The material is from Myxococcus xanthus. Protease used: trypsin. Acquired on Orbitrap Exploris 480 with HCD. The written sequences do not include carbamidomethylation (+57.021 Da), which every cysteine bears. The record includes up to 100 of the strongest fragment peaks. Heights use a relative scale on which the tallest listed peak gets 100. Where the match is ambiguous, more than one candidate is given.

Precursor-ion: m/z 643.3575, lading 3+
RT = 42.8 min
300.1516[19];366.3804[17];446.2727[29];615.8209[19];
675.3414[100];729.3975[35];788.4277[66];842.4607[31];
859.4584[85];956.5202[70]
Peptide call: GKPFAEVINIAINDTLGR (prob. 90%)
Modifications: none
Precursor error: -1.1 ppm
Bonds covered: 6 of 17
Observed mass: 1927.051 Da
Interpreted peaks:
* 446.2727 = y4+
* 675.3414 = y6+
* 729.3975 = b7+
* 788.4277 = y7+
* 859.4584 = y8+
* 956.5202 = b9+